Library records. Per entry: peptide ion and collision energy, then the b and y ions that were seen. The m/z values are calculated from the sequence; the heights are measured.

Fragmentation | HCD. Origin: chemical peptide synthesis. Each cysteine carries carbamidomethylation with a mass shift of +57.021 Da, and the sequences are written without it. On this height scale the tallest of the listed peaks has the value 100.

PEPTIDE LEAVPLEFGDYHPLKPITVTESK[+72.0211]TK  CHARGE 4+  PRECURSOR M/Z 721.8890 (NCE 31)
147.113  16 (y1+) | 243.134  100 (b2+) | 248.160  8 (y2+) | 268.158  6 (y4++) | 314.171  84 (b3+) |
383.203  4 (y6++) | 413.239  13 (b4+) | 448.277  2 (y3+) | 535.309  3 (y4+) | 588.330  9 (y10++) |
652.377  3 (y11++) | 664.351  13 (y5+) | 686.333  2 (b12++) | 757.445  3 (y13++) | 765.399  8 (y6+) |
792.421  3 (y20+++) | 824.772  31 (y21+++) | 825.975  7 (y14++) | 855.448  6 (b15++) | 857.795  11 (y22+++) |
864.467  6 (y7+) | 881.474  2 (y23+++) | 899.487  11 (b8+) | 913.481  4 (b24+++) | 965.020  4 (y16++) |
965.515  4 (y8+) | 993.531  7 (y17++) | 1067.065  10 (y18++) | 1131.586  17 (y19++) | 1175.652  23 (y10+) |
1188.128  9 (y20++) | 1303.747  5 (y11+) | 1369.718  1 (b24++) | 1513.884  6 (y13+)

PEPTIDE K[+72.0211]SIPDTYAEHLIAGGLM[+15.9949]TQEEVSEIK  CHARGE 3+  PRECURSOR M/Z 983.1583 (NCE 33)
147.113  59 (y1+) | 201.123  48 (b3++) | 260.197  63 (y2+) | 288.155  72 (b2+) | 401.239  57 (b3+) |
417.216  49 (y7++) | 476.271  23 (y4+) | 531.769  27 (y9++) | 664.330  12 (b11++) | 833.425  19 (y7+) |
961.484  18 (y8+) | 1062.531  100 (y9+) | 1117.554  13 (y20++) | 1274.118  37 (y23++) | 1330.660  44 (y24++) |
1436.694  23 (y13+) | 1507.731  21 (y14+)

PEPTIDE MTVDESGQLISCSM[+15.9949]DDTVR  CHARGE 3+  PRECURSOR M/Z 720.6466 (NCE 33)
175.119  100 (y1+) | 233.095  24 (b2+) | 274.187  17 (y2+) | 375.235  36 (y3+) | 447.191  18 (b4+) |
490.262  37 (y4+) | 576.233  17 (b5+) | 605.289  40 (y5+) | 663.265  10 (b6+) | 752.324  27 (y6+) |
839.356  83 (y7+) | 848.345  48 (b8+) | 961.430  28 (b9+)

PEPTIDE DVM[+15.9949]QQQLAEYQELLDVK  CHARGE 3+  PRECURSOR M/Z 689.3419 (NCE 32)
147.113  87 (y1+) | 215.103  37 (b2+) | 237.650  2 (y4++) | 246.181  83 (y2+) | 361.208  77 (y3+) |
362.138  54 (b3+) | 422.742  6 (y7++) | 474.292  49 (y4+) | 490.197  45 (b4+) | 504.274  5 (y8++) |
587.376  41 (y5+) | 618.255  49 (b5+) | 716.419  73 (y6+) | 746.314  100 (b6+) | 844.477  64 (y7+) |
852.944  1 (y14++) | 859.398  35 (b7+) | 930.435  12 (b8+) | 1007.541  62 (y8+) | 1059.478  16 (b9+) |
1136.583  37 (y9+) | 1207.620  44 (y10+) | 1222.541  2 (b10+) | 1320.705  10 (y11+)

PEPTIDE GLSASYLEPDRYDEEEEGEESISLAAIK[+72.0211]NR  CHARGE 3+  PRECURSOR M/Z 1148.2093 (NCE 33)
171.113  7 (b2+) | 175.119  14 (y1+) | 258.145  6 (b3+) | 289.162  13 (y2+) | 329.182  4 (b4+) |
416.214  5 (b5+) | 489.278  36 (y3+) | 579.277  4 (b6+) | 602.362  27 (y4+) | 673.399  50 (y5+) |
692.361  4 (b7+) | 744.436  64 (y6+) | 821.404  3 (b8+) | 857.520  33 (y7+) | 944.552  100 (y8+) |
1057.636  28 (y9+) | 1144.668  41 (y10+) | 1189.585  3 (b11+) | 1205.572  5 (y20++) | 1273.711  20 (y11+) |
1311.612  27 (y22++) | 1376.133  7 (y23++) | 1402.754  5 (y12+) | 1432.675  12 (y24++) | 1459.775  14 (y13+) |
1467.675  7 (b13+) | 1514.207  5 (y25++) | 1557.723  8 (y26++) | 1588.818  4 (y14+) | 1596.718  4 (b14+) |
1636.757  2 (y28++) | 1725.760  3 (b15+) | 1854.803  4 (b16+)

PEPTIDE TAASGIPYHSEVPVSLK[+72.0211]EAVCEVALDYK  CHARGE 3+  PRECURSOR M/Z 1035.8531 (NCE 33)
147.113  28 (y1+) | 173.092  22 (b2+) | 244.129  12 (b3+) | 310.176  58 (y2+) | 388.183  9 (b5+) |
425.203  47 (y3+) | 501.267  12 (b6+) | 538.287  30 (y4+) | 609.324  49 (y5+) | 655.822  4 (b13++) |
708.393  21 (y6+) | 748.873  5 (b15++) | 837.435  17 (y7+) | 898.442  13 (b9+) | 905.473  7 (b17++) |
969.994  5 (b18++) | 985.474  6 (b10+) | 1114.516  29 (b11+) | 1167.571  6 (y10+) | 1213.585  100 (b12+) |
1310.638  11 (b13+) | 1409.706  20 (b14+) | 1467.234  15 (y26++) | 1496.730  11 (y12+) | 1496.738  33 (b15+) |
1609.822  20 (b16+)

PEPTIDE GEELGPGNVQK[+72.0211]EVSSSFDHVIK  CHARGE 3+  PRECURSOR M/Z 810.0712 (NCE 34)
147.113  32 (y1+) | 187.071  100 (b2+) | 260.197  12 (y2+) | 316.114  64 (b3+) | 359.265  7 (y3+) |
496.324  22 (y4+) | 724.375  6 (y12++) | 758.420  8 (y6+) | 792.381  10 (b15++) | 845.452  11 (y7+) |
853.405  11 (b9+) | 932.484  22 (y8+) | 971.997  35 (y17++) | 1000.508  34 (y18++) | 1019.516  47 (y9+) |
1118.584  27 (y10+) | 1121.571  9 (y20++) | 1247.627  29 (y11+) | 1447.743  24 (y12+) | 1575.801  11 (y13+)

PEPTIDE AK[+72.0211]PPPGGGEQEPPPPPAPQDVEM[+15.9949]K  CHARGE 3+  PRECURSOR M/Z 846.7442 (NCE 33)
147.113  24 (y1+) | 272.160  59 (b2+) | 294.148  15 (y2+) | 522.259  16 (y4+) | 564.274  68 (y10++) |
612.800  99 (y11++) | 661.326  75 (y12++) | 709.853  100 (y13++) | 862.398  27 (y7+) | 1030.487  44 (y9+) |
1120.527  41 (b11+) | 1127.540  71 (y10+) | 1224.593  68 (y11+) | 1321.646  48 (y12+)

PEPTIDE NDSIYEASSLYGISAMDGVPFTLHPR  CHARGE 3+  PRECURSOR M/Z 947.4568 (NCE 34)
175.119  79 (y1+) | 230.077  41 (b2+) | 272.172  37 (y2+) | 317.109  24 (b3+) | 430.193  18 (b4+) |
867.484  100 (y7+) | 1023.573  40 (y9+) | 1138.600  27 (y10+) | 1269.641  18 (y11+) | 1340.678  25 (y12+) |
1427.710  49 (y13+) | 1597.816  32 (y15+)

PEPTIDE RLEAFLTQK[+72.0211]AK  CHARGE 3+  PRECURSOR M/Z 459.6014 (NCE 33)
147.113  30 (y1+) | 218.150  15 (y2+) | 270.192  5 (b2+) | 399.235  28 (b3+) | 418.266  34 (y3+) |
454.266  3 (y7++) | 470.272  76 (b4+) | 546.325  16 (y4+) | 617.341  100 (b5+) | 647.372  64 (y5+) |
730.425  22 (b6+) | 760.456  10 (y6+) | 959.531  4 (b8+)

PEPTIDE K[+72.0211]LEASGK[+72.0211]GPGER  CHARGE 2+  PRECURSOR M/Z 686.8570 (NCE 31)
175.119  58 (y1+) | 304.162  3 (y2+) | 314.207  59 (b2+) | 443.250  52 (b3+) | 458.236  32 (y4+) |
458.243  32 (b8++) | 465.736  9 (y9++) | 506.769  6 (b9++) | 514.287  8 (b4+) | 515.257  43 (y5+) |
530.257  2 (y10++) | 601.319  5 (b5+) | 715.373  9 (y6+) | 772.395  61 (y7+) | 858.457  7 (b7+) |
859.427  42 (y8+) | 930.464  74 (y9+) | 1012.531  2 (b9+) | 1059.506  100 (y10+) | 1172.591  24 (y11+)

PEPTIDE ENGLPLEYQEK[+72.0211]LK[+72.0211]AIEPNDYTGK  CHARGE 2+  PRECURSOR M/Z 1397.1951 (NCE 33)
147.113  8 (y1+) | 204.134  5 (y2+) | 244.093  8 (b2+) | 301.114  18 (b3+) | 305.182  17 (y3+) |
468.245  23 (y4+) | 583.272  14 (y5+) | 697.315  7 (y6+) | 794.368  100 (y7+) | 923.411  31 (y8+) |
1036.495  16 (y9+) | 1107.532  28 (y10+) | 1307.648  20 (y11+)

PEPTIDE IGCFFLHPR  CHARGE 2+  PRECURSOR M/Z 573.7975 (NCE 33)
171.113  15 (b2+) | 175.119  32 (y1+) | 272.172  88 (y2+) | 331.143  41 (b3+) | 335.195  3 (y5++) |
408.729  4 (y6++) | 409.231  63 (y3+) | 478.212  5 (b4+) | 488.745  18 (y7++) | 517.255  23 (y8++) |
522.315  61 (y4+) | 625.280  8 (b5+) | 669.383  100 (y5+) | 816.452  86 (y6+) | 875.423  7 (b7+) |
976.482  28 (y7+) | 1033.504  92 (y8+)

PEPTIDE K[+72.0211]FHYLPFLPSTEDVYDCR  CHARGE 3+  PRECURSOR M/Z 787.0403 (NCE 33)
175.119  18 (y1+) | 243.129  2 (b3++) | 348.192  4 (b2+) | 381.203  6 (b5++) | 429.729  14 (b6++) |
478.693  9 (y7++) | 485.251  29 (b3+) | 503.263  6 (b7++) | 559.805  3 (b8++) | 648.314  42 (b4+) |
761.398  100 (b5+) | 858.451  6 (b6+) | 1005.519  69 (b7+) | 1118.603  51 (b8+)